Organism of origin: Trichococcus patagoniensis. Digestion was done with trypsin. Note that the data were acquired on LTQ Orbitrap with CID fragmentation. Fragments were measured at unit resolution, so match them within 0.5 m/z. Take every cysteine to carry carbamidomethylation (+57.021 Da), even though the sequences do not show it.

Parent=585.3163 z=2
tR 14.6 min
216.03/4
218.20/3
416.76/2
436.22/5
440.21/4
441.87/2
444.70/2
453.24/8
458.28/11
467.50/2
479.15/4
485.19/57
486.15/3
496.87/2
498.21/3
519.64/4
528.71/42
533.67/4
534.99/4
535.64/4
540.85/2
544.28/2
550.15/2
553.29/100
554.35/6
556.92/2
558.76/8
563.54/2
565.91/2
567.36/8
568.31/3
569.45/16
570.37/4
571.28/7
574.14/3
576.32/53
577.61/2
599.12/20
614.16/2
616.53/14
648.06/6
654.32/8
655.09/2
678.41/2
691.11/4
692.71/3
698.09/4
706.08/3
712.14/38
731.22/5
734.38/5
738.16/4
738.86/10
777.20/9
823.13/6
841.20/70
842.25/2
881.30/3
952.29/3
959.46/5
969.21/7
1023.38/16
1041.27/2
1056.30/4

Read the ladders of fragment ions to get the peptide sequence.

The neutral mass calculated from the precursor m/z 585.3163 and charge 2+ is 1168.618 Da.

Stepping through the y ions from the C-terminus, beginning from water plus a proton (19.018):
y2 218.20: +199.18 = possibly A + K/Q
y4 436.22: +218.02 = possibly A + F, or A + M(+15.99), or M + S
y5 599.12: +162.90 = Y
y6 712.14: +113.02 = L/I
y7 841.20: +129.06 = E
y9 1056.30: +215.10 = possibly K/Q + S, or N + T
From the final y ion to the full peptide (MH+): 113.33 = L/I

We read the b series from the N-terminus, starting from a proton (1.007):
b ion 458.28: +457.27 = unidentified residues
b ion 571.28: +113.00 = L/I
b ion 734.38: +163.10 = Y
b ion 881.30: +146.92 = a gap consistent with F, or M(+15.99)
b ion 1023.38: +142.08 = a gap consistent with A + A
Remainder from the last b ion to MH+ minus water: 128.23 = K/Q

b 881.30 plus y 218.20 differs from the neutral mass plus two protons by 71.13 = A
b 1023.38 plus y 218.20 differs from the neutral mass plus two protons by 70.95 = A

So far the sequence reads L<215.10>ELY<146.92>AA(K/Q), with masses in place of the unread parts. Read L as L or I.

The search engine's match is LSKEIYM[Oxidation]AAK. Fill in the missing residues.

SK accounts for the 215.10 gap (calc. 215.127).
M[Oxidation] accounts for the 146.92 gap (calc. 147.035).
Total: 1168.616 Da calculated, 1168.618 Da from the precursor.

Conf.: high
Identified fragments: 553.29 (b(5)-H2O), 841.20 (y(7)), 485.19 (y(8)++), 576.32 (precursor-H2O++), 528.71 (y(9)++), 712.14 (y(6)), 599.12 (y(5)), 1023.38 (b(9)), 458.28 (b(4)), 571.28 (b(5)), 554.35 (b(5)-H2O iso1), 436.22 (y(4)), 734.38 (b(6)), 1056.30 (y(9)), 440.21 (b(4)-H2O), 881.30 (b(7)), 218.20 (y(2)), 842.25 (y(7) iso1)